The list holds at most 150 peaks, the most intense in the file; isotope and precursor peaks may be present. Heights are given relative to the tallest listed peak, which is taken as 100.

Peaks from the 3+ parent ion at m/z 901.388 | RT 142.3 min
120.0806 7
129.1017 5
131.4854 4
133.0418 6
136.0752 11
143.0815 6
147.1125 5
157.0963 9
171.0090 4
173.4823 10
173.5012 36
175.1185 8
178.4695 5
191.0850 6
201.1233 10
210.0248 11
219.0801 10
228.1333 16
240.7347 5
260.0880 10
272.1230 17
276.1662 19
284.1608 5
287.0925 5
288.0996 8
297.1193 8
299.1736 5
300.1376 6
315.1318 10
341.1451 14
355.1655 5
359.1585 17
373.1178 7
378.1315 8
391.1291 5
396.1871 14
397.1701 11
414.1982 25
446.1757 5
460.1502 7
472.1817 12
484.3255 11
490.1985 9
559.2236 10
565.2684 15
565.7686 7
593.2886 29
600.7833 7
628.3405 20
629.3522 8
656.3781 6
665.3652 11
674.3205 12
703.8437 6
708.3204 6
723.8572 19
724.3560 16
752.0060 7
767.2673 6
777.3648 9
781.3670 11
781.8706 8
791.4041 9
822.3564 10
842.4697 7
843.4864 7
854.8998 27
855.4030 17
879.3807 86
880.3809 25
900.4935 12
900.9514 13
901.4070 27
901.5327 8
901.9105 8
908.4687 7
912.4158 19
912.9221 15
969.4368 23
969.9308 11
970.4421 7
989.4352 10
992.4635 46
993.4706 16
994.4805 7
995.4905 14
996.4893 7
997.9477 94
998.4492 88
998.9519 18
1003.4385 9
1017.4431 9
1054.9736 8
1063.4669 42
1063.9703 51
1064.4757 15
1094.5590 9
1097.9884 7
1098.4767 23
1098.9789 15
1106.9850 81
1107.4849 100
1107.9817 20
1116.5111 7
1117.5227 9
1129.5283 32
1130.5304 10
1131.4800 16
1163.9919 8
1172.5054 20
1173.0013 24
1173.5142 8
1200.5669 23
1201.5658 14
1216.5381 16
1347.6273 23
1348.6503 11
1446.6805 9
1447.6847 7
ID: VGDSMSMGNDFDVFAHIGNDTSETR
ID confidence: 0.99
Formula: C111H168N32O43S2
Calculated mass: 2701.1384 Da
Matched intensity: 70%
Backbone bonds with an ion: 21 of 24
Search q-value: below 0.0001
Taxon: Mus musculus
Order not fixed by the main ion series: V1-G2, T21-E23
Fragment matches: 120.08 immonium F | 129.10 a2 | 157.10 b2 | 175.12 y1 | 191.09 SM-CO internal | 219.08 SM internal | 260.09 GDS internal | 272.12 b3 | 276.17 y2 | 341.15 b4-H2O | 359.16 b4 | 378.13 DFD internal | 391.13 GDSM internal | 472.18 b5-H2O | 490.20 b5 | 559.22 b6-H2O | 565.27 y10 2+ | 565.77 y10 2+ 13C | 593.29 y5 | 600.78 y11 2+ | 674.32 y12 2+ | 708.32 y6 | 723.86 y13 2+ | 724.36 y13 2+ 13C | 781.37 y14 2+ | 781.87 y14 2+ 13C | 822.36 y7 | 854.90 y15 2+ | 855.40 y15 2+ 13C | 879.38 y8 | 880.38 y8 13C | 912.42 y16 2+ | 912.92 y16 2+ 13C | 969.44 y17 2+ | 969.93 y17 2+ 13C | 989.44 y18-NH3 2+ | 992.46 y9 | 993.47 y9 13C | 994.48 y9 13C2 | 997.95 y18 2+ | 998.45 y18 2+ 13C | 998.95 y18 2+ 13C2 | 1063.47 y19 2+ | 1063.97 y19 2+ 13C | 1064.48 y19 2+ 13C2 | 1097.99 y20-H2O 2+ | 1098.48 y20-NH3 2+ | 1098.98 y20-NH3 2+ 13C | 1106.99 y20 2+ | 1107.48 y20 2+ 13C | 1107.98 y20 2+ 13C2 | 1129.53 y10 | 1130.53 y10 13C | 1163.99 y21-NH3 2+ | 1172.51 y21 2+ | 1173.00 y21 2+ 13C | 1200.57 y11 | 1201.57 y11 13C | 1347.63 y12 | 1446.68 y13 | 1447.68 y13 13C

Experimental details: Sampled organism(s): Mus musculus. Proteolytic enzyme: trypsin. Spectra were acquired by HCD fragmentation; the instrument was Orbitrap Fusion Lumos.